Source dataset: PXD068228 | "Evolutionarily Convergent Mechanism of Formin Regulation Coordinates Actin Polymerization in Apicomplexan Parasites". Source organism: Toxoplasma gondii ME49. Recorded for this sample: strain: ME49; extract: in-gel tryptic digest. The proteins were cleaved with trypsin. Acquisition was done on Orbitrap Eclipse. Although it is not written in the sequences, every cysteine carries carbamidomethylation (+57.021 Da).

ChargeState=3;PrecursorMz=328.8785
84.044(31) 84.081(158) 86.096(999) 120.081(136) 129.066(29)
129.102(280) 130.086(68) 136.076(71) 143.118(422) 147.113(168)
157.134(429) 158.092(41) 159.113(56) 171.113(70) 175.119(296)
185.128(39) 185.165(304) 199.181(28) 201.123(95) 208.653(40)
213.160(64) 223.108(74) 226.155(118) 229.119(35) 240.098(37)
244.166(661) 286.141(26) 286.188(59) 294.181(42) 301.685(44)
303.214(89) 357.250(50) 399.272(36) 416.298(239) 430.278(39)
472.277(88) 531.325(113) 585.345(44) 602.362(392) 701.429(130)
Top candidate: AVLVADIKR (almost certain)
Molecular formula: C44H81N13O12
Theoretical neutral mass: 983.6128 Da
Matched intensity: 59%
Backbone bonds with an ion: 7 of 8
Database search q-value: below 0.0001
Protein: Glycerol-3-phosphate-acyltransferase (TGRH88_072770, A0A7J6K375)
Residues: 970-978
Organism: Toxoplasma gondii
Observed mass: 983.614 Da
Stretches of unproven order: A1-V2
Interpreted peaks: immonium K-NH3 (84.081), immonium L/I (86.096), a2 (143.118), y1-NH3 (158.092), b2 (171.113), y1 (175.119), internal-VL-CO (185.165), internal-DI-CO (201.123), y3^2 (208.653), internal-VL (213.160), internal-DI (229.119), internal-VAD (286.141), y2-NH3 (286.188), y5^2 (301.685), y2 (303.214), y3-NH3 (399.272), y3 (416.298), y4 (531.325), y5 (602.362), y6 (701.429)